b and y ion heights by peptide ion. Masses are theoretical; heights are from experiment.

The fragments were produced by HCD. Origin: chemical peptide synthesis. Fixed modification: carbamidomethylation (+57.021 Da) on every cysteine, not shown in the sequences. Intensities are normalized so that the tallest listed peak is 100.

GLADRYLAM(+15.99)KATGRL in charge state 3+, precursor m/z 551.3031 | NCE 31
mz[132.102]=6 y1
mz[171.113]=17 b2
mz[323.206]=14 y6²⁺
mz[345.224]=8 y3
mz[395.216]=3 b7²⁺
mz[396.723]=19 y7²⁺
mz[430.735]=6 b8²⁺
mz[432.242]=11 y8²⁺
mz[446.272]=47 y4
mz[504.253]=3 b9²⁺
mz[513.278]=6 b5
mz[517.309]=100 y5
mz[568.300]=3 b10²⁺
mz[603.819]=17 b11²⁺
mz[645.404]=33 y6
mz[648.366]=6 y11²⁺
mz[676.341]=11 b6
mz[705.880]=11 y12²⁺
mz[741.398]=61 y13²⁺
mz[789.425]=19 b7
mz[792.440]=6 y7
mz[860.462]=33 b8
mz[863.477]=3 y8
mz[1007.498]=17 b9

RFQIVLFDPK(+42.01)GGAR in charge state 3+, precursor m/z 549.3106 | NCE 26
mz[175.119]=1 y1
mz[273.163]=3 b4²⁺
mz[303.178]=2 y3
mz[314.182]=98 y6²⁺
mz[322.698]=15 b5²⁺
mz[360.199]=19 y4
mz[371.696]=16 y7²⁺
mz[379.240]=5 b6²⁺
mz[432.235]=10 b3
mz[445.230]=4 y8²⁺
mz[452.774]=1 b7²⁺
mz[501.772]=2 y9²⁺
mz[530.305]=8 y5
mz[545.319]=34 b4
mz[627.357]=100 y6
mz[644.388]=60 b5
mz[742.384]=28 y7
mz[757.472]=54 b6
mz[889.453]=21 y8
mz[904.540]=12 b7
mz[1002.537]=13 y9
mz[1019.567]=38 b8

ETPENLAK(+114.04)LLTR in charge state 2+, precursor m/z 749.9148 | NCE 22
mz[175.119]=2 y1
mz[231.098]=2 b2
mz[276.167]=5 y2
mz[389.251]=4 y3
mz[502.335]=5 y4
mz[634.870]=100 y10²⁺
mz[684.320]=3 b6
mz[685.394]=3 y11²⁺
mz[744.473]=5 y5
mz[755.357]=2 b7
mz[815.510]=10 y6
mz[928.594]=3 y7
mz[997.495]=2 b8
mz[1042.637]=3 y8
mz[1110.579]=1 b9
mz[1171.679]=1 y9
mz[1223.663]=2 b10
mz[1268.732]=5 y10

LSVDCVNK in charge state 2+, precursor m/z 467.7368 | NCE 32
mz[147.113]=40 y1
mz[201.123]=65 b2
mz[261.156]=48 y2
mz[360.224]=16 y3
mz[367.679]=6 y6²⁺
mz[520.255]=36 y4
mz[635.282]=64 y5
mz[734.350]=93 y6
mz[788.361]=5 b7
mz[821.382]=100 y7